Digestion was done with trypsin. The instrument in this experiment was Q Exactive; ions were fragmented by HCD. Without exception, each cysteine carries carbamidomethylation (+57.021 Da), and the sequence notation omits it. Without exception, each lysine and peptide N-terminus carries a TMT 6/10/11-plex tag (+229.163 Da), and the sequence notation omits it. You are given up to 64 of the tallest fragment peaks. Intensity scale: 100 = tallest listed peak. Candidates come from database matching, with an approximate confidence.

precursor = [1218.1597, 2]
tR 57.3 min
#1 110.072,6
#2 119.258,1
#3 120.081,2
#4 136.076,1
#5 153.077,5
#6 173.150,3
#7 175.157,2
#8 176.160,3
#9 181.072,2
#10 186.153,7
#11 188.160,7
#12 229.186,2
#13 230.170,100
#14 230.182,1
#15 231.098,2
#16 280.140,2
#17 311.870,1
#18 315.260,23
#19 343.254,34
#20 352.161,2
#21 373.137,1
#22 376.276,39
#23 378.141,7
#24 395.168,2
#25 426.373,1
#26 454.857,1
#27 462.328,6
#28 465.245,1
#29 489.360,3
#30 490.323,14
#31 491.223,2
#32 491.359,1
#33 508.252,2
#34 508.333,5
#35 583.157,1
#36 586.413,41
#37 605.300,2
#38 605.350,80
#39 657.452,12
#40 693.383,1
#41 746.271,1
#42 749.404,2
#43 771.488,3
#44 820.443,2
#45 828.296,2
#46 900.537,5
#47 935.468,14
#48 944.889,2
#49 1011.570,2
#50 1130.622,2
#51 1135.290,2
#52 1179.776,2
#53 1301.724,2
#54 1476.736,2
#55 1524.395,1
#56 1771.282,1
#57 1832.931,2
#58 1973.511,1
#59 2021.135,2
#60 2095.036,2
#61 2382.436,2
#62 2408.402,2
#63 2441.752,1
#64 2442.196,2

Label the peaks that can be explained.
tag ion = 230.170 | b3+ = 605.350 | y3+ = 586.413 | y1+ = 376.276 | b1+ = 343.254 | a1+ = 315.260 | b7+ = 935.468 | b2+ = 490.323 | y4+ = 657.452 | a2+ = 462.328 | y6+ = 900.537 | y5+ = 771.488 | y2+ = 489.360 | y8+ = 1130.622 | b6+ = 820.443 | imm. F = 120.081 | y7-H2O+ = 1011.570 | b5+ = 749.404 | internal-TE = 231.098 | internal-EEN = 373.137

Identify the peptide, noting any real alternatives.
IFN(deam)SGADLSGITEENAPLK [very high]

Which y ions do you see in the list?
y1, y2, y3, y4, y5, y6 and y8.

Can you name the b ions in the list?
b1, b2, b3, b5, b6 and b7.

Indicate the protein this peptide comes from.
Alpha-1-antitrypsin 1-5 (Serpina1e, Q00898), residues 329 to 347.